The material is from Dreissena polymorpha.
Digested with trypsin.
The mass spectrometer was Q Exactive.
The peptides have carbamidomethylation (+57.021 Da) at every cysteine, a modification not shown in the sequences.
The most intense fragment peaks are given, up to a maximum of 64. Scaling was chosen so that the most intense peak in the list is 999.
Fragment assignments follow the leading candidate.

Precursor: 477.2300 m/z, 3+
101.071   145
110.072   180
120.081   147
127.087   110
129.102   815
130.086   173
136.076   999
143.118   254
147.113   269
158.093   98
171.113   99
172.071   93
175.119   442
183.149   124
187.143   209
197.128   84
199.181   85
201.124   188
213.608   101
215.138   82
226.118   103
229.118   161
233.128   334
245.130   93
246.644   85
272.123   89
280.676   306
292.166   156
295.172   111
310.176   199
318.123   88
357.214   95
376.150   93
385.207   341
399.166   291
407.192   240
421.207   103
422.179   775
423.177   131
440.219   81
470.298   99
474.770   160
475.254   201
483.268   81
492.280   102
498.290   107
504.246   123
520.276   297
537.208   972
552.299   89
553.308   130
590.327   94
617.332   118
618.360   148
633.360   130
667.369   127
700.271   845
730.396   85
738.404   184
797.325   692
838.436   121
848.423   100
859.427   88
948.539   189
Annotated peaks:
136.076	immonium Y
158.093	y1-NH3
175.119	y1
201.124	int. DI-CO
229.118	int. DI
292.166	b2
318.123	y2-NH3
357.214	int. KDI
376.150	int. PYD
399.166	y6 2+
407.192	b3
422.179	y3
470.298	int. KDIL
492.280	a4
520.276	b4
537.208	y4
633.360	b5
700.271	y5
797.325	y6
Possible sequences:
#1 YKDILPYDSCR | 98%
Elemental formula: C63H96N16O20S | Monoisotopic mass: 1428.6708 Da | Bonds covered: 8 of 10 | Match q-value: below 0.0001 | From protein: protein-tyrosine-phosphatase (DPMN_129971, A0A9D4K107) | Organism: Dreissena polymorpha | Measured neutral mass: 1428.668 Da